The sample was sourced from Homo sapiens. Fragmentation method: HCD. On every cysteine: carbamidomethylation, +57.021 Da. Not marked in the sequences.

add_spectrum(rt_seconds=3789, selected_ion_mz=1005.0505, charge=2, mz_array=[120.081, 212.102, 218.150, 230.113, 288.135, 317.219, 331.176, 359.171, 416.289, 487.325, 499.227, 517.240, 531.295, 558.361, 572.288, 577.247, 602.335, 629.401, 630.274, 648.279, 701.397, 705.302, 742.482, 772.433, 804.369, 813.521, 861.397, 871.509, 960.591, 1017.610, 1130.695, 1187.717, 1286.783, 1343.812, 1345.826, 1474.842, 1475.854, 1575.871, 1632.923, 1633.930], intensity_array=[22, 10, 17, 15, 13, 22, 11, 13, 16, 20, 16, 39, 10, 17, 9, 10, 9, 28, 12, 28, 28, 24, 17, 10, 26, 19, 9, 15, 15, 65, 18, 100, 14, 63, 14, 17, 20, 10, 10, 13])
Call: AGTFGTMGVGLGFAIAAAVVAK
Confidence in the match: almost certain
Chemical formula: C92H149N23O25S; Intensity explained: 80%; Bonds covered: 17 of 21; Taxon: Homo sapiens; Precursor neutral mass: 2008.086 Da; Stretches of unproven order: A1-T3, G5-T6, A21-K22
Explained peaks: 218.15 -> y2; 317.22 -> y3; 416.29 -> y4; 487.33 -> y5; 558.36 -> y6; 629.40 -> y7; 742.48 -> y8; 813.52 -> y9; 960.59 -> y10; 1017.61 -> y11; 1130.70 -> y12; 1187.72 -> y13; 1286.78 -> y14; 1343.81 -> y15; 1474.84 -> y16; 1632.92 -> y18; 230.11 -> b3; 212.10 -> b3-H2O; 359.17 -> b4-H2O; 517.24 -> b6-H2O; 648.28 -> b7-H2O; 705.30 -> b8-H2O; 804.37 -> b9-H2O; 861.40 -> b10-H2O; 120.08 -> imm. F; 1475.85 -> y16 iso1; 1633.93 -> y18 iso1